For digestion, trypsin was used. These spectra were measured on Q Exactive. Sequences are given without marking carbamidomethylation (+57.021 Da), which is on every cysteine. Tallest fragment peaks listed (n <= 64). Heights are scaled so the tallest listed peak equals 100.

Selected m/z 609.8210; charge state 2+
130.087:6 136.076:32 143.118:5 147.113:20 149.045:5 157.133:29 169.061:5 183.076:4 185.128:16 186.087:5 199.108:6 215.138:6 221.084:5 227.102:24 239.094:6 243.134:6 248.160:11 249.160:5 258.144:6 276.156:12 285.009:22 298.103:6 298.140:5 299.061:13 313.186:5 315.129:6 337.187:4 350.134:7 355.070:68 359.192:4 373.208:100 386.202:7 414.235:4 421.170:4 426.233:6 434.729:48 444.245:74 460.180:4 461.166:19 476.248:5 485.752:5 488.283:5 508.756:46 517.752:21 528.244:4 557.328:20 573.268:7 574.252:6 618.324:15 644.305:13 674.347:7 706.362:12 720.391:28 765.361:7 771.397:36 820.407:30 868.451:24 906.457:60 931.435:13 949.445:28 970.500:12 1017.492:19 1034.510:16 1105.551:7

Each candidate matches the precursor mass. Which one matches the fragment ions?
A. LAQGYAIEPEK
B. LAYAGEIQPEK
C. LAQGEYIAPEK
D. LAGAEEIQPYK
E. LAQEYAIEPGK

C
b and y ions matched in the spectrum: 9 for A, 8 for B, 11 for C, 7 for D and 7 for E.

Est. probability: 0.99
Peak labels: 147.113 -> y1, 276.156 -> y2, 373.208 -> y3, 444.245 -> y4, 557.328 -> y5, 720.391 -> y6, 906.457 -> y8, 1034.510 -> y9, 1105.551 -> y10, 185.128 -> b2, 313.186 -> b3, 130.087 -> y1-NH3, 258.144 -> y2-H2O, 426.233 -> y4-H2O, 1017.492 -> y9-NH3, 508.756 -> y9-H2O++, 644.305 -> b6-H2O, 157.133 -> a2, 186.087 -> int(QG), 199.108 -> int(PE-CO), 227.102 -> int(PE), 298.140 -> int(APE), 315.129 -> int(QGE), 350.134 -> int(GEY), 136.076 -> immonium Y